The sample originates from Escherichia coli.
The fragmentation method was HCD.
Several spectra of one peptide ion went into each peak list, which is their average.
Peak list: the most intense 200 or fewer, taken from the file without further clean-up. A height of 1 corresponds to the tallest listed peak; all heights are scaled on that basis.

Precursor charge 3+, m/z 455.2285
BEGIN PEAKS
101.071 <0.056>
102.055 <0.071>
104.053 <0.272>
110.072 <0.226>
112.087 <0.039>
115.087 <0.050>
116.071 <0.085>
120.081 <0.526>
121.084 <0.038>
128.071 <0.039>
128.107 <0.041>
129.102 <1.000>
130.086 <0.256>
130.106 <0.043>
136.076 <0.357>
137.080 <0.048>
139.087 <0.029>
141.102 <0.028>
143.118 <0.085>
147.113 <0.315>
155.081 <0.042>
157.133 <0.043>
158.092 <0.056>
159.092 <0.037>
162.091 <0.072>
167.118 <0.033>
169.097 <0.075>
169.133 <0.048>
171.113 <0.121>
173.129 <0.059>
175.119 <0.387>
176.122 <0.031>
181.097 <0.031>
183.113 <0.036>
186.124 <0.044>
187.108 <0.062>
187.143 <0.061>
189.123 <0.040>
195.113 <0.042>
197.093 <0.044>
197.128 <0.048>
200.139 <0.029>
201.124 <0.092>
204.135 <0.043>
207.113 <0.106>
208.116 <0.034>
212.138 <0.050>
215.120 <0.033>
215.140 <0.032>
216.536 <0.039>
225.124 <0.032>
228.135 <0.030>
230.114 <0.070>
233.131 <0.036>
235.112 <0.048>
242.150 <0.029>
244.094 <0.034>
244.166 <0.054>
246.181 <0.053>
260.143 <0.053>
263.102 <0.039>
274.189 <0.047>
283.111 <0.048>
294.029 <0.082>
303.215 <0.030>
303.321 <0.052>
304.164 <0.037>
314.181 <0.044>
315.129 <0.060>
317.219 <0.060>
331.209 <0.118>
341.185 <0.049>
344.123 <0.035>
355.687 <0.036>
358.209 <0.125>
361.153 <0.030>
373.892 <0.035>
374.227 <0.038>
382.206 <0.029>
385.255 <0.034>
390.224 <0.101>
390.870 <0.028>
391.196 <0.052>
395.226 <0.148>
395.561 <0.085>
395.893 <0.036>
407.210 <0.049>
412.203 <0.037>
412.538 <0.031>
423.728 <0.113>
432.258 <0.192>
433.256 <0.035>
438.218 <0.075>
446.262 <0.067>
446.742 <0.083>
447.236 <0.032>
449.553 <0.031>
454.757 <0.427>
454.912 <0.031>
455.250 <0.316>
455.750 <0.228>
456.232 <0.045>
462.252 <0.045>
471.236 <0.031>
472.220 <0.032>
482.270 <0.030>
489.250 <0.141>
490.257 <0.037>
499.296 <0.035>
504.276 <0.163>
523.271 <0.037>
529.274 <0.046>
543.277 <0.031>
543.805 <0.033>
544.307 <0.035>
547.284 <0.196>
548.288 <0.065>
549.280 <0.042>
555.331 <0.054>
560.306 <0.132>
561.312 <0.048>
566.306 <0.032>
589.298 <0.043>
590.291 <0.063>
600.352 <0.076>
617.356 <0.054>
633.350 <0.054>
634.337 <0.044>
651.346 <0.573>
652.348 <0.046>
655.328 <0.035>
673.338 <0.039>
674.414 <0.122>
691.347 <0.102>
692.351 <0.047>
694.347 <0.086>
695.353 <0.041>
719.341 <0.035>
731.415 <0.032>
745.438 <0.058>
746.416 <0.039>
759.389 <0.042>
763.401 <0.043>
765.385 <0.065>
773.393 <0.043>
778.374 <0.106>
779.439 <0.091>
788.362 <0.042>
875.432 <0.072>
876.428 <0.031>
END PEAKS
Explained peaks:
- 129.102: y(1)-H2O+
- 147.113: y(1)+
- 104.053: imm. M
- 130.086: y(1)-NH3+
- 489.250: b(4)+
- 560.306: y(5)+
- 358.209: b(3)+
- 778.374: y(7)+
- 691.347: y(6)+
- 438.218: y(8)++
- 875.432: y(8)+
- 102.055: imm. E
- 446.262: y(4)+
- 317.219: y(3)+
- 101.071: imm. Q
- 246.181: y(2)+
- 212.138: b(2)-H2O+
- 341.185: b(3)-NH3+
- 561.312: y(5)+ isotope
- 692.351: y(6)+ isotope
- 130.106: y(1)-H2O+ isotope
- 673.338: b(6)+
- 490.257: b(4)+ isotope
- 655.328: b(6)-H2O+
- 215.120: y(4)-NH3++
- 472.220: b(4)-NH3+
- 471.236: b(4)-H2O+
- 412.538: y(11)+++
- 449.553: parent-NH3+++
- 876.428: y(8)+ isotope
- 543.277: y(5)-NH3+
Candidate: KTQMPSMNEAVK
Est. probability: 0.99
Mods: none
Theoretical neutral mass: 1362.6636 Da
Bonds covered: 10 of 11
Order not fixed by the main ion series: T2-Q3